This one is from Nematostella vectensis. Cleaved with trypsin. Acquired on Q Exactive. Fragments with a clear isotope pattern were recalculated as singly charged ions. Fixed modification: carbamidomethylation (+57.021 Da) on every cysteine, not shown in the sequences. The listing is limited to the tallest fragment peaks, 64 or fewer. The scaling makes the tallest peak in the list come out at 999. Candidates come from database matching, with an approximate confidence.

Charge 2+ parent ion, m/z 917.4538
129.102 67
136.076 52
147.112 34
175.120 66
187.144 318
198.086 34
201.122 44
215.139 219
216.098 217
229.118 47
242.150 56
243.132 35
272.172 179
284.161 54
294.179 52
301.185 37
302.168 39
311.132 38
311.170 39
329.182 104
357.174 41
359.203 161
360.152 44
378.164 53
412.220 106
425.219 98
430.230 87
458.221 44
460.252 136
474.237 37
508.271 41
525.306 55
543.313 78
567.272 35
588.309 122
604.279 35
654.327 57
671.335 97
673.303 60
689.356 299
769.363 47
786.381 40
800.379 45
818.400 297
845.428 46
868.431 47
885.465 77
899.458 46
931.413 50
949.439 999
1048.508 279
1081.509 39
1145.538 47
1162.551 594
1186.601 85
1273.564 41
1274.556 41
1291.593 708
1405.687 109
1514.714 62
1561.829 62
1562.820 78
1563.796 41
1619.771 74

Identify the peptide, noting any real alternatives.
TLSQLENVMETQTSPR (0.99)

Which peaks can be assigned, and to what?
175.120 y1+ +R, 272.172 y2+ +P, 359.203 y3+ +S, 460.252 y4+ +T, 588.309 y5+ +Q, 689.356 y6+ +T, 818.400 y7+ +E, 949.439 y8+ +M, 1048.508 y9+ +V, 1162.551 y10+ +N, 1291.593 y11+ +E, 1619.771 y14+ +SQL, 215.139 b2+ +TL, 302.168 b3+ +S, 430.230 b4+ +Q, 543.313 b5+ +L, 885.465 b8+ +ENV, 1274.556 y11-NH3+, 1514.714 y13-H2O+, 284.161 b3-H2O+, 412.220 b4-H2O+, 525.306 b5-H2O+, 187.144 a2+, 198.086 internal-SQ-H2O, 201.122 internal-LS, 216.098 internal-SQ, 242.150 internal-QL, 243.132 internal-LE, 311.170 internal-LSQ-H2O, 329.182 internal-LSQ, 357.174 internal-LEN, 458.221 internal-SQLE

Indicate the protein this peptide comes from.
Sushi, von Willebrand factor type A, EGF and pentraxin domain-containing protein 1 (NEMVEDRAFT_v1g79796, A7RFK1), residues 832 to 847.

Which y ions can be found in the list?
y1, y2, y3, y4, y5, y6, y7, y8, y9, y10, y11 and y14.

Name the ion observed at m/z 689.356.
m/z 689.356 is assigned as y6+, that is, the last 6 residues (TQTSPR), charge 1+.

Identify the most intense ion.
Ion y8+ is the peak at m/z 949.439: the last 8 residues (METQTSPR), charge 1+.